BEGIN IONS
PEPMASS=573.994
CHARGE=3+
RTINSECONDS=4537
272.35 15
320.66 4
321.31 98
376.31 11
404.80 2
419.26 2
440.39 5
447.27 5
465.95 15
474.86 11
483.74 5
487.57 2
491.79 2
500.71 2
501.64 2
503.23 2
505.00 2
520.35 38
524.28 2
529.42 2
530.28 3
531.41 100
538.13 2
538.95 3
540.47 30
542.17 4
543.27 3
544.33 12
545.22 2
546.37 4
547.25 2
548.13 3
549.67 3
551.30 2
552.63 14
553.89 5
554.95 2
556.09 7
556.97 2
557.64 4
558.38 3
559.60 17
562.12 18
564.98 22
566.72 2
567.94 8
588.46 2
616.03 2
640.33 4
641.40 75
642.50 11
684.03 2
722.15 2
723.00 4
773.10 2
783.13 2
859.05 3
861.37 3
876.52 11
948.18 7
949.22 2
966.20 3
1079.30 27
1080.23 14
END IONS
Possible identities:
1. (+229.16)-GDGGLYSSLPPAK(+229.16) 0.99
Molecular formula: C72[13C]8H128N16[15N]2O23; Calculated mass: 1718.9609 Da; Intensity explained: 55%; Bonds covered: 7 of 12; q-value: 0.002; Measured neutral mass: 1718.960 Da; Residues whose order the peaks leave open: G1-L5, Y6-S7
Assigned peaks: 321.31 [y4++], 376.31 [y1], 440.39 [b7++], 447.27 [y2], 474.86 [b8-H2O++], 483.74 [b8++], 531.41 [b9-H2O++], 540.47 [b9++], 544.33 [y3], 545.22 [y3 M+1], 546.37 [y8++], 641.40 [y4], 642.50 [y4 M+1], 861.37 [b7-H2O]

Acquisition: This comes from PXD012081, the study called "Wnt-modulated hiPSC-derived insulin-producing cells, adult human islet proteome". Species: Homo sapiens. Recorded for this sample: run type: fraction series; material: hiPSC-derived pancreatic endocrine cells and adult pancreatic islets (mixed in TMT pool); extract: basic pH reversed-phase peptide fraction. Protease used: trypsin. Which instrument and fragmentation? Orbitrap Fusion and CID. Expect fragment mass errors of up to 0.5 m/z.